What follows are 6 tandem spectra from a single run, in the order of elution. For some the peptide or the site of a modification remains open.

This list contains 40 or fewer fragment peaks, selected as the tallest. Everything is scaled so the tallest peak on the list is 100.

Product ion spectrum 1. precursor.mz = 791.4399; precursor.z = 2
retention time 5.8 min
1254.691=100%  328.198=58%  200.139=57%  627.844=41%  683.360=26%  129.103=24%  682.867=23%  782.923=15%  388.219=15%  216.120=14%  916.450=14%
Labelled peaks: y1-H2O 129.103; b2 200.139; b3 328.198; y10 2+ 627.844; y11-H2O 2+ 682.867; y11-NH3 2+ 683.360; precursor-NH3 2+ 782.923; y7 916.450; y10 1254.691
Top candidate: AKQPLKEQQQQQK
Confidence: probable
Intensity explained: 93% | Precursor neutral mass: 1580.865 Da | Residues the ladder does not order: A1-K2, P4-K6, E7-K13

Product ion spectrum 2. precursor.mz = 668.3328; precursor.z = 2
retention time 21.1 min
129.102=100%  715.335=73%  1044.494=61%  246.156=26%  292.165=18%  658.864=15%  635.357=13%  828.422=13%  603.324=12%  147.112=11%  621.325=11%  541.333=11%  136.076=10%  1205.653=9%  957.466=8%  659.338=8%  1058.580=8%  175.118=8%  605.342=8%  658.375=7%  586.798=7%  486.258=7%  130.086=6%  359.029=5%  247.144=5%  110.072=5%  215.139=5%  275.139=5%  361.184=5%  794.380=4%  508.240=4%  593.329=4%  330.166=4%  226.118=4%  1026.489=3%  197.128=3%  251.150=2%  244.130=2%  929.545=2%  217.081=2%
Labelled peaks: Imm-Y 136.076; y1 175.118; int(SE) 217.081; int(PQ) 226.118; y2 246.156; b2-NH3 275.139; b2 292.165; int(SEI) 330.166; y3 361.184; b4 508.240; y10 2+ 586.798; a5 593.329; b5 621.325; y6 715.335; y7 828.422; y8 957.466; y9-H2O 1026.489; y9 1044.494
Top candidate: YKSEIPQEDAR
Confidence: confident
Intensity explained: 52% | Precursor neutral mass: 1334.651 Da | Residues the ladder does not order: P6-E8

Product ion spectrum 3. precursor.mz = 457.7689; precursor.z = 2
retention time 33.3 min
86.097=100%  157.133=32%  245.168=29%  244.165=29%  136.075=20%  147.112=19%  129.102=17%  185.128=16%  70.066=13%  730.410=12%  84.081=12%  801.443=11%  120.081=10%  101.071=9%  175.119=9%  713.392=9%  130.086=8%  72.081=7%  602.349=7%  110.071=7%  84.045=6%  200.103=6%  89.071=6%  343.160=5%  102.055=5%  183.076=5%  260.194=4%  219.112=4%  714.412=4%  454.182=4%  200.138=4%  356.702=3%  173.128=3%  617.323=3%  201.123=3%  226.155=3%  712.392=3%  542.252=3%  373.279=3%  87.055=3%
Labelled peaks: Imm-Q-NH3 84.045; Imm-K-NH3 84.081; Imm-L/I 86.097; Imm-N 87.055; Imm-Q 101.071; y1-H2O 129.102; y1-NH3 130.086; y1 147.112; a2 157.133; b2 185.128; int(AQ) 200.103; y2 260.194; int(NDL) 343.160; y6-H2O 2+ 356.702; y3 373.279; b5 542.252; y5 602.349; y6-H2O 712.392; y6 730.410; y7 801.443
Top candidate: LAQNDLIK
Confidence: confident
Intensity explained: 62% | Precursor neutral mass: 913.523 Da | Residues the ladder does not order: N4-D5

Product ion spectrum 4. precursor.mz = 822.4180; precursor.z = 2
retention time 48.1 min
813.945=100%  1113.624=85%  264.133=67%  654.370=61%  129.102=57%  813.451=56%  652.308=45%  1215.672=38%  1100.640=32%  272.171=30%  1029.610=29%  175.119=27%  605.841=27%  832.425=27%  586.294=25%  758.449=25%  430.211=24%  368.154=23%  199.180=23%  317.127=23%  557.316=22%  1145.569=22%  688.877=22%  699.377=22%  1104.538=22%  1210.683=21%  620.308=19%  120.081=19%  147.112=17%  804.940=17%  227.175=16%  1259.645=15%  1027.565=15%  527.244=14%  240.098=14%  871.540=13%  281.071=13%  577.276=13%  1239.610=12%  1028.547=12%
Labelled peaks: y1-H2O 129.102; y1 147.112; b2-H2O 240.098; b3-H2O 368.154; b6-H2O 652.308; y10 1145.569
Top candidate: EQQINGLTQQLDEK
Confidence: possible
Precursor neutral mass: 1642.821 Da

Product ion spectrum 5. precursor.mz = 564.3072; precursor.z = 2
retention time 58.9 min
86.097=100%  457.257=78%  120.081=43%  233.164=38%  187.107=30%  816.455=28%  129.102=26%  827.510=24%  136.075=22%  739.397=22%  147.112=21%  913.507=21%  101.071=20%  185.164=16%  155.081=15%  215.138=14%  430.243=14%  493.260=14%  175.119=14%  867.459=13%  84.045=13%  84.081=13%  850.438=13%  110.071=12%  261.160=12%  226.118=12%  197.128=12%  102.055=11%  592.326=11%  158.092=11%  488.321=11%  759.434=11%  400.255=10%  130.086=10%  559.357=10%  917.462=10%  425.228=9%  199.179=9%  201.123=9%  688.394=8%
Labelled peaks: Imm-E-H2O 84.045; Imm-L/I 86.097; Imm-E 102.055; int(PG) 155.081; y1-NH3 158.092; y1 175.119; a2 187.107; int(VP) 197.128; int(IS) 201.123; int(PGA) 226.118; y9 2+ 457.257; y4 488.321; y5 559.357; y6 688.394; y7 759.434; y8 816.455; y9 913.507
Top candidate: DVPGAEALISR
Confidence: confident
Intensity explained: 50% | Precursor neutral mass: 1126.600 Da | Residues the ladder does not order: D1-V2, L8-S10
Probable second peptide in the scan: FLQFVTGTSK, 2+, precursor 564.31. Ions: y1 147.112; b2 261.160; y5 493.260; y6 592.326; y7 739.397; y8 867.459

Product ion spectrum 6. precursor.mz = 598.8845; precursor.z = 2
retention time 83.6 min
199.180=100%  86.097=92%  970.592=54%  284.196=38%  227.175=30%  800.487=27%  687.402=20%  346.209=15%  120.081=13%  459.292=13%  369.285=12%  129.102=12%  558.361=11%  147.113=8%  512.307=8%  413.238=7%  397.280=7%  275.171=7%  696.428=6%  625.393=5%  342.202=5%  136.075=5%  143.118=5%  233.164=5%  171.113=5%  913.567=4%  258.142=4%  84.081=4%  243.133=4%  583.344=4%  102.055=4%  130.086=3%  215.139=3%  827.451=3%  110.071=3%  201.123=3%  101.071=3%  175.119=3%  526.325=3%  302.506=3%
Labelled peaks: Imm-K-NH3 84.081; Imm-L/I 86.097; Imm-Q 101.071; Imm-E 102.055; y1-H2O 129.102; y1-NH3 130.086; int(IG-CO) 143.118; y1 147.113; int(IG) 171.113; a2 199.180; int(IE-CO) 215.139; b2 227.175; int(IE) 243.133; y2-NH3 258.142; y2 275.171; b3 284.196; int(IEV) 342.202; y3 346.209; a4 369.285; b4 397.280; int(GLIE) 413.238; y4 459.292; y5 558.361; y6 687.402; y7 800.487; y8 913.567; y9 970.592
Top candidate: LIGLIEVLAQK
Confidence: confident
Intensity explained: 89% | Precursor neutral mass: 1195.754 Da | Residues the ladder does not order: none

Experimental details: Origin (species): Nasonia vitripennis. The digestion used trypsin. For these measurements the instrument was Q Exactive HF.